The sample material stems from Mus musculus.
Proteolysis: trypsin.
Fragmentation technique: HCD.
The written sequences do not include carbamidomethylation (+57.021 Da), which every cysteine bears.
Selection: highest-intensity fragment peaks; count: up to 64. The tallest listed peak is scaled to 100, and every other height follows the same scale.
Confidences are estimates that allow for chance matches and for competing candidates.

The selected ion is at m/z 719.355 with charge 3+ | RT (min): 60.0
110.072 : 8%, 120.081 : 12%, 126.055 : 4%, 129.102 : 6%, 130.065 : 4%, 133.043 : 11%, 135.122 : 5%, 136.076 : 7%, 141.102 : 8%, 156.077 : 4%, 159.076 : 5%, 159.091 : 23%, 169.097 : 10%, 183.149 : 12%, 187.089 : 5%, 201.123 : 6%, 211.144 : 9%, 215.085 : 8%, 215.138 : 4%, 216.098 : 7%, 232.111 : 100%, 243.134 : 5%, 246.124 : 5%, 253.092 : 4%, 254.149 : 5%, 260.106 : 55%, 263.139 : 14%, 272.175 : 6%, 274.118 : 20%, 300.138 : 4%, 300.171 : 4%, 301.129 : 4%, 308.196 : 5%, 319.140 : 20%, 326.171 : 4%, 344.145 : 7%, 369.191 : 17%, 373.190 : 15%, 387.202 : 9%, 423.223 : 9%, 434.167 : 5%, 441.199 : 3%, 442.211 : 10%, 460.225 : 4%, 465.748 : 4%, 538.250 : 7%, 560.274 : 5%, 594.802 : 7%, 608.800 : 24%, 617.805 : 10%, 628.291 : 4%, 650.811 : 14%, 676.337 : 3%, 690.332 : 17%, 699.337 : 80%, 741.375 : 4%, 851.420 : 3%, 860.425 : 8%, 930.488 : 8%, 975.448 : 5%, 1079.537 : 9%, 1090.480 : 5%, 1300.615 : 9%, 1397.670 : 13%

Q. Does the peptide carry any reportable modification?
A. No.

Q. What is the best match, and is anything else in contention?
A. {"CVLSWLPPLDDGGAKIDHY": "almost certain"}

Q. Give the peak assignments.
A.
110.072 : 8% [Imm-H], 120.081 : 12% [unassigned], 126.055 : 4% [unassigned], 129.102 : 6% [unassigned], 130.065 : 4% [unassigned], 133.043 : 11% [a1], 135.122 : 5% [unassigned], 136.076 : 7% [Imm-Y], 141.102 : 8% [unassigned], 156.077 : 4% [unassigned], 159.076 : 5% [unassigned], 159.091 : 23% [Imm-W], 169.097 : 10% [unassigned], 183.149 : 12% [internal LP-CO], 187.089 : 5% [unassigned], 201.123 : 6% [internal LS], 211.144 : 9% [internal LP], 215.085 : 8% [unassigned], 215.138 : 4% [unassigned], 216.098 : 7% [unassigned], 232.111 : 100% [a2], 243.134 : 5% [unassigned], 246.124 : 5% [internal SW-CO], 253.092 : 4% [internal DH], 254.149 : 5% [unassigned], 260.106 : 55% [b2], 263.139 : 14% [unassigned], 272.175 : 6% [internal WL-CO], 274.118 : 20% [internal SW], 300.138 : 4% [unassigned], 300.171 : 4% [internal WL], 301.129 : 4% [y2-H2O], 308.196 : 5% [internal LPP], 319.140 : 20% [y2], 326.171 : 4% [internal PLD], 344.145 : 7% [internal LDD], 369.191 : 17% [internal LSW-H2O], 373.190 : 15% [b3], 387.202 : 9% [internal LSW], 423.223 : 9% [internal PPLD], 434.167 : 5% [y3], 441.199 : 3% [internal PLDD], 442.211 : 10% [b4-H2O], 460.225 : 4% [b4], 465.748 : 4% [unassigned], 538.250 : 7% [internal PPLDD], 560.274 : 5% [unassigned], 594.802 : 7% [unassigned], 608.800 : 24% [unassigned], 617.805 : 10% [unassigned], 628.291 : 4% [b5-H2O], 650.811 : 14% [y12²⁺], 676.337 : 3% [unassigned], 690.332 : 17% [y13-H2O²⁺], 699.337 : 80% [y13²⁺], 741.375 : 4% [b6-H2O], 851.420 : 3% [unassigned], 860.425 : 8% [y8], 930.488 : 8% [unassigned], 975.448 : 5% [y9], 1079.537 : 9% [unassigned], 1090.480 : 5% [y10], 1300.615 : 9% [y12], 1397.670 : 13% [y13]

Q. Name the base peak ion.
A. m/z 232.111 represents a2, namely the first 2 residues (CV), charge 1+, minus CO.

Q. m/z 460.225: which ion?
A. Peak at m/z 460.225, assigned b4: the first 4 residues (CVLS), charge 1+.

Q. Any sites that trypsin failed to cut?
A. 1 missed, following K15.

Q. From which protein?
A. Titin (Ttn, A2ASS6), residues 23361 to 23379.